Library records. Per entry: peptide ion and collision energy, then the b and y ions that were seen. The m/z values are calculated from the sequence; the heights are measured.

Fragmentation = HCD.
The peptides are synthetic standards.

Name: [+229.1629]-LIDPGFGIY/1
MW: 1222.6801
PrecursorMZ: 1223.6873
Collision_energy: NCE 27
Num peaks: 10
343.25 5 b1
456.34 11 b2
571.37 100 b3
653.33 13 y6
668.42 2 b4
725.44 4 b5
768.36 3 y7
872.51 11 b6
929.53 8 b7
1042.61 18 b8

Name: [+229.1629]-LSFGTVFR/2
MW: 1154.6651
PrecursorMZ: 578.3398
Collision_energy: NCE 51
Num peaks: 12
175.12 100 y1
322.19 14 y2
343.25 46 b1
421.26 6 y3
430.29 61 b2
522.30 2 y4
577.35 31 b3
579.32 6 y5
634.38 59 b4
726.39 4 y6
735.42 14 b5
813.43 5 y7

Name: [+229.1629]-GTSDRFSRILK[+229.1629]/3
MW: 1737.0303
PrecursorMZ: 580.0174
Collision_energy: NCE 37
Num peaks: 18
287.19 3 b1
373.70 6 b5 2+
376.28 22 y1
379.78 2 y4 2+
388.24 3 b2
423.29 3 y5 2+
475.27 3 b3
489.36 15 y2
490.75 2 b7 2+
496.83 8 y6 2+
568.80 13 b8 2+
574.88 100 y7 2+
590.30 69 b4
602.44 18 y3
625.35 2 b9 2+
632.39 1 y8 2+
681.89 9 b10 2+
992.65 3 y6

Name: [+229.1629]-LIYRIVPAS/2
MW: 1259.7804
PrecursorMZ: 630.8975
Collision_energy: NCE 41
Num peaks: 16
177.09 3 y2
274.14 45 y3
343.25 48 b1
373.21 5 y4
388.26 100 b4 2+
444.80 17 b5 2+
456.34 83 b2
494.33 16 b6 2+
542.86 12 b7 2+
578.38 9 b8 2+
619.40 41 b3
642.39 7 y6
775.50 16 b4
888.59 9 b5
918.54 28 y8
987.66 7 b6

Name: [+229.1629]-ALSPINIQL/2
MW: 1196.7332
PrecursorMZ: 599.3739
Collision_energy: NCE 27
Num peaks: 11
132.10 1 y1
260.16 29 y2
373.24 8 y3
414.29 4 b2
487.29 2 y4
501.32 32 b3
697.42 1 y6
711.46 42 b5
825.50 100 b6
938.59 51 b7
1066.65 1 b8

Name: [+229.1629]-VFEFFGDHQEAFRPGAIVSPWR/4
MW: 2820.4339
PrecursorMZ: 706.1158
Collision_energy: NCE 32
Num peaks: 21
175.12 27 y1
584.31 45 y15 3+
604.80 36 b8 2+
613.97 18 b13 3+
641.66 18 y17 3+
644.35 18 y5
668.83 27 b9 2+
678.88 27 y12 2+
739.70 9 y19 3+
743.40 73 y13 2+
752.42 36 b4
768.87 9 b11 2+
807.43 100 y14 2+
875.96 27 y15 2+
899.49 9 b5
933.47 9 y16 2+
956.51 9 b6
961.98 27 y17 2+
982.55 36 y9
1035.52 9 y18 2+
1071.53 45 b7

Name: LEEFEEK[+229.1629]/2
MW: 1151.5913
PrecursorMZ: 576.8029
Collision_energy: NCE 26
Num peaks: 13
243.13 93 b2
372.18 58 b3
376.28 79 y1
391.22 9 y4 2+
455.74 10 y5 2+
505.32 100 y2
519.24 9 b4
520.26 8 y6 2+
634.36 94 y3
648.29 8 b5
781.43 87 y4
910.47 69 y5
1039.51 7 y6

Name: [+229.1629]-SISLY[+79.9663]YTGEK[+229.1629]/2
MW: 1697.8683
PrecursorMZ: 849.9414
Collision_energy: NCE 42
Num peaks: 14
317.20 100 b1
376.28 72 y1
430.29 47 b2
505.32 13 y2
517.32 59 b3
562.34 34 y3
630.40 33 b4
663.39 30 y4
826.45 22 y5
873.43 20 b5
1036.50 4 b6
1069.48 7 y6
1269.60 5 y8
1323.61 3 b9

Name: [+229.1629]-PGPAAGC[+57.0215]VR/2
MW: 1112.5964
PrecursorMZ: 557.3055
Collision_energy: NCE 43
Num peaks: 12
175.12 100 y1
274.19 7 y2
384.24 21 b2
491.24 8 y4
552.33 29 b4
562.28 12 y5
623.37 19 b5
633.31 6 y6
680.39 29 b6
730.37 23 y7
787.39 22 y8
840.42 27 b7

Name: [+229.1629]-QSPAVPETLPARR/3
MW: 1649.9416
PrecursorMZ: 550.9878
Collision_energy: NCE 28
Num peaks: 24
175.12 23 y1
250.16 24 y4 2+
306.70 5 y5 2+
331.22 1 y2
357.22 42 y6 2+
358.23 12 b1
402.26 2 y3
445.26 12 b2
470.27 100 y8 2+
499.31 43 y4
519.81 7 y9 2+
542.31 2 b3
603.85 8 y11 2+
612.39 5 y5
613.35 59 b4
647.37 12 y12 2+
712.42 71 b5
713.44 26 y6
738.92 17 b12 2+
842.48 3 y7
938.51 10 b7
939.54 19 y8
1039.56 3 b8
1152.65 2 b9